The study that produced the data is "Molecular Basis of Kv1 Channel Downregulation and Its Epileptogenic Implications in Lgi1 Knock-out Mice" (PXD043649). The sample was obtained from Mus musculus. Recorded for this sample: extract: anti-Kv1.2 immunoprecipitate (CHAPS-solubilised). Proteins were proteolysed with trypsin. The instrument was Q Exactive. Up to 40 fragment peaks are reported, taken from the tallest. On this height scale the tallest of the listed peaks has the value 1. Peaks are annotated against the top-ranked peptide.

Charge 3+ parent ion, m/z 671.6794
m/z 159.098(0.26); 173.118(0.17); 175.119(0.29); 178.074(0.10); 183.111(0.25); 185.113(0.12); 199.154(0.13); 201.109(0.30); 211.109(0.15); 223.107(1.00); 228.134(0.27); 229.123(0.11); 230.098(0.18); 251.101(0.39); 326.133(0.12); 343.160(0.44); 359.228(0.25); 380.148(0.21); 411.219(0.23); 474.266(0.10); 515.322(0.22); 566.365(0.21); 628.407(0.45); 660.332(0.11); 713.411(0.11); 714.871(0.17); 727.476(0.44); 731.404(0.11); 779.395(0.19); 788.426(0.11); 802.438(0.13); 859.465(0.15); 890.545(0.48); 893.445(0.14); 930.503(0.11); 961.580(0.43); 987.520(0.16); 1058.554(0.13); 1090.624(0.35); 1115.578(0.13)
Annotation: y1 = 175.119 | y4 = 474.266 | y5 = 660.332 | y6 = 788.426 | y7 = 859.465 | y8 = 987.520 | y9 = 1115.578 | y12++ = 714.871 | y13++ = 779.395 | y15++ = 893.445 | b2 = 228.134 | b3 = 343.160 | y4-NH3++ = 229.123 | b2-NH3 = 211.109 | b3-NH3 = 326.133
Best match: LNDLEEALQQAKE[Carbamidomethyl]DLAR
Assignment confidence: 0.65
Not ruled out: something else [0.35]